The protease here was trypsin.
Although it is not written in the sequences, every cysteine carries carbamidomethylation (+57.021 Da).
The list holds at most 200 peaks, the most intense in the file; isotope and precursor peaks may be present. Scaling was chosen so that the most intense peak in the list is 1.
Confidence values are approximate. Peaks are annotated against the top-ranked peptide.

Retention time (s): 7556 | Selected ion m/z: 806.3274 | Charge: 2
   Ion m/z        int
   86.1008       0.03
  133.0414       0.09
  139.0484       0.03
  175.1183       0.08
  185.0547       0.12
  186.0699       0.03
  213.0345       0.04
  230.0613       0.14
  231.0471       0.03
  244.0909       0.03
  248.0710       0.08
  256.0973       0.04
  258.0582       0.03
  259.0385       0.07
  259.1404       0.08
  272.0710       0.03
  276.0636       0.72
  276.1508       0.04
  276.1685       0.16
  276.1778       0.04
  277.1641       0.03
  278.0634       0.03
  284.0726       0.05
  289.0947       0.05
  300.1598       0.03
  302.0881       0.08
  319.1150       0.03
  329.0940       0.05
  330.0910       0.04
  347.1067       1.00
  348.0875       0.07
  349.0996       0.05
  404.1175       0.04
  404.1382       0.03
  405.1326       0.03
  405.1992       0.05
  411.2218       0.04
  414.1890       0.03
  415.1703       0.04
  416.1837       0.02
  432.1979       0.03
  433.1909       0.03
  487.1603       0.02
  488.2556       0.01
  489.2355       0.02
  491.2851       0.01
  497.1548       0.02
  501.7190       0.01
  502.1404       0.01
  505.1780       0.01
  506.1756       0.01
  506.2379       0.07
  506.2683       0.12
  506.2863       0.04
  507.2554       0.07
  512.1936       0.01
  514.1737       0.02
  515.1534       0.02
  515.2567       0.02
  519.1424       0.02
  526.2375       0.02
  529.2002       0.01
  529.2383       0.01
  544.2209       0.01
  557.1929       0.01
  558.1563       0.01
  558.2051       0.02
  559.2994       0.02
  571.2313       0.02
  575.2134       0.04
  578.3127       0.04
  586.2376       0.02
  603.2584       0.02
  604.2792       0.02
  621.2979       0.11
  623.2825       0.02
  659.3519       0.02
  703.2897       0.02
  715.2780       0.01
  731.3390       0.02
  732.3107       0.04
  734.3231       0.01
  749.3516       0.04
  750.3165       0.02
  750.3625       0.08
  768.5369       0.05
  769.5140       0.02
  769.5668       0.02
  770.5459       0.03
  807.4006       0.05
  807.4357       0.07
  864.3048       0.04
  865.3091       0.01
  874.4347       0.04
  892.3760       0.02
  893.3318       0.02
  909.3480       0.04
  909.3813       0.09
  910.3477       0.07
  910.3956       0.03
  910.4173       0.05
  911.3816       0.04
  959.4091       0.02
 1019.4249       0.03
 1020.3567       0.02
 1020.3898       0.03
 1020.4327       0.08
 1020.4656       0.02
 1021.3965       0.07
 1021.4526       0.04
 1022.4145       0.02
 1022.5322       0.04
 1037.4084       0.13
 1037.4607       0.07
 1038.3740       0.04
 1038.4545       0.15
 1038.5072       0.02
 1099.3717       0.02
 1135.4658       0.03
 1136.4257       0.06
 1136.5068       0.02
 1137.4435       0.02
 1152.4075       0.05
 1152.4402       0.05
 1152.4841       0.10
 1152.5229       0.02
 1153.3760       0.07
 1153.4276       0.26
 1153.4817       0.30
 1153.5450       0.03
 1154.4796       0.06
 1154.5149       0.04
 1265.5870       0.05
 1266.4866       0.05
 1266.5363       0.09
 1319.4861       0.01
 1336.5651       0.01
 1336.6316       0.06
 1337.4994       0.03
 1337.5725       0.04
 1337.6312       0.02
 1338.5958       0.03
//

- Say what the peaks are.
  y1 +R	175.1183
y2 +T	276.1685
y3 +E	405.1992
y4 +T	506.2683
y5 +D	621.2979
y6 +Q	749.3516
y7 +C	909.3813
y8 +Q	1037.4084
y9 +D	1152.4402
y10 +I	1265.5870
y11 +A	1336.6316
b2 +CD	276.0636
b3 +A	347.1067
b5 +ID	575.2134
b6 +Q	703.2897
y2-NH3	259.1404
y4-H2O	488.2556
y4-NH3	489.2355
y5-H2O	603.2584
y5-NH3	604.2792
y6-H2O	731.3390
y6-NH3	732.3107
y7-NH3	892.3760
y8-H2O	1019.4249
y8-NH3	1020.3898
y9-NH3	1135.4658
b2-H2O	258.0582
b3-H2O	329.0940
b5-H2O	557.1929
b11-NH3	1319.4861
a1	133.0414
a2	248.0710
a3	319.1150
internal-DQ	244.0909
internal-QC	289.0947
internal-DAI	300.1598
internal-CQDT	505.1780
y7 isotope	910.3956
y11 isotope	1337.6312

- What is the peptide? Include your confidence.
  1) CDAIDQCQDTETR (0.99)

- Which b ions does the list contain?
  b2, b3, b5 and b6.

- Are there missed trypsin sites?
  No missed sites.

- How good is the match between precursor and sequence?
  That is an error of +6.3 ppm, since the calculated m/z is 806.3223.